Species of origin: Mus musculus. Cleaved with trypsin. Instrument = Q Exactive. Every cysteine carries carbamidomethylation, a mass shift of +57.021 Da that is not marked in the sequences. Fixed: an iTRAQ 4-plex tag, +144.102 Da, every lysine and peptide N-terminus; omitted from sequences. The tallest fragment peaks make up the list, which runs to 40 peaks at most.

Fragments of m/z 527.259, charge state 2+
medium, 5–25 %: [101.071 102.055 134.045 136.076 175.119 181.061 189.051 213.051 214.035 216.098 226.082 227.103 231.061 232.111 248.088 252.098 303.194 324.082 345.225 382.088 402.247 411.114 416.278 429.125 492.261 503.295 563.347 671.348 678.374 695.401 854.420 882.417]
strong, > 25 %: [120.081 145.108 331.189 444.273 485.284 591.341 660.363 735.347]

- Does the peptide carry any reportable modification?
  Modifications to report: none.

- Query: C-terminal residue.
  D = aspartate.

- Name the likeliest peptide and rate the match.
  WIFSQND 0.99

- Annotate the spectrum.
  immonium Q 101.071; immonium F 120.081; y1 134.045; cleaved tag 145.108; internal SQ 216.098; y2-NH3 231.061; y2 248.088; a1 303.194; b1 331.189; a2 416.278; b2 444.273; a3 563.347; b3 591.341; b4-H2O 660.363; b4 678.374

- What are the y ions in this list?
  y1 and y2.

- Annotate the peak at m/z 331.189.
  The annotation at m/z 331.189 is b1, which stands for the first residue (W), charge 1+.